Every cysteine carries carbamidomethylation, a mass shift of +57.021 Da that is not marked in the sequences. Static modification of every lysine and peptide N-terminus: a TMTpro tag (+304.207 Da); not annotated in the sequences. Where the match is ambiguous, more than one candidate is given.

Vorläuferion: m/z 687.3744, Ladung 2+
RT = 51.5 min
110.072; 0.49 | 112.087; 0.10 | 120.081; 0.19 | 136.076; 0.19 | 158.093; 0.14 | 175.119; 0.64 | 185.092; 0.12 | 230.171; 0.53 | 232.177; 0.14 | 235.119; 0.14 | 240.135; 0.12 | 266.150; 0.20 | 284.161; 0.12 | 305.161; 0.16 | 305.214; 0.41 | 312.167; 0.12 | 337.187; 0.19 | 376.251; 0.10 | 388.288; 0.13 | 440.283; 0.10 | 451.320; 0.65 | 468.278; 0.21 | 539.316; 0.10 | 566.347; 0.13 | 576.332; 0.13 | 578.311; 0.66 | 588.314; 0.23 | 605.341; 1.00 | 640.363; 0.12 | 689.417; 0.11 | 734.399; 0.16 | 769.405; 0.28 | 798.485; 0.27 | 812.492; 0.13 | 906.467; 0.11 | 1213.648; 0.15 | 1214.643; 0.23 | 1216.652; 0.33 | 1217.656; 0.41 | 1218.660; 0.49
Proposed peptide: YATEPSVFR
Reliability: 99%
Other contenders: none found
Calculated monoisotopic mass: 1372.7312 Da; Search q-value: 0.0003
Assignments:
605.34  y5
175.12  y1
305.21  tag ion
769.41  b4
588.31  y5-NH3
468.28  b1
266.15  PSV-H2O internal
136.08  immonium Y
120.08  immonium F
305.16  y2-NH3
158.09  y1-NH3
284.16  PSV internal
640.36  b3
906.47  y8
440.28  a1
112.09  immonium R-NH3
539.32  b2

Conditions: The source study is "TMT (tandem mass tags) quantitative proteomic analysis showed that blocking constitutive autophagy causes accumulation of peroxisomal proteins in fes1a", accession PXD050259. organism=Arabidopsis thaliana. Experimental condition: material: seedlings; medium: MS solid medium. Digestion of the proteins employed trypsin. Recorded with HCD fragmentation (instrument: Q Exactive HF).